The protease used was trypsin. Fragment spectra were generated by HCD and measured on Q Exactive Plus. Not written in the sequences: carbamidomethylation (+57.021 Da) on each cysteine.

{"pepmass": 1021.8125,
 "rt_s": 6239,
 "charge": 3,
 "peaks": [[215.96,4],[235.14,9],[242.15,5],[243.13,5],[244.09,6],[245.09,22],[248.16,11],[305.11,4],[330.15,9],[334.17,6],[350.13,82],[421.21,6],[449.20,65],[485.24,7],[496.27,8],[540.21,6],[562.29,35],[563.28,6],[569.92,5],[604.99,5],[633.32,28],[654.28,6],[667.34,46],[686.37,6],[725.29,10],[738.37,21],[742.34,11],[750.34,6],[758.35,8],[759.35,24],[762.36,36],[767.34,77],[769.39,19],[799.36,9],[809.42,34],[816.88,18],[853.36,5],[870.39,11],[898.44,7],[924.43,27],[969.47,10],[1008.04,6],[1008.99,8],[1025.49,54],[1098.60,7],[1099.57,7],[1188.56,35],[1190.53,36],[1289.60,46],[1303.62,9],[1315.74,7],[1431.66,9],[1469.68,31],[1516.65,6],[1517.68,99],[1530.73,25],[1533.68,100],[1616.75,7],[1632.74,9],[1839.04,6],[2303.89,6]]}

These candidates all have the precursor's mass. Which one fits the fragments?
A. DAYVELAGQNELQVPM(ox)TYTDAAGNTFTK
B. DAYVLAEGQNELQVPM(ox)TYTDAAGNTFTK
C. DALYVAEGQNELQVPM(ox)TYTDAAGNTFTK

B. Matched b and y ions per candidate: 21 for A, 23 for B and 21 for C.

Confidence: firm
Assigned peaks:
- int(LQ), 242.15
- int(EL), 243.13
- int(NE), 244.09
- int(PM(ox)), 245.09
- y2, 248.16
- y6(2+), 334.17
- b3, 350.13
- b4, 449.20
- y4, 496.27
- b5, 562.29
- b6, 633.32
- y6, 667.34
- y7, 738.37
- y14-H2O(2+), 758.35
- b7, 762.36
- y14(2+), 767.34
- y8, 809.42
- y15(2+), 816.88
- y9, 924.43
- y10, 1025.49
- y11, 1188.56
- b11, 1190.53
- y12, 1289.60
- b12, 1303.62
- b13, 1431.66
- y14-CH4SO, 1469.68
- y14-NH3, 1516.65
- b14, 1530.73
- y14, 1533.68
- y15, 1632.74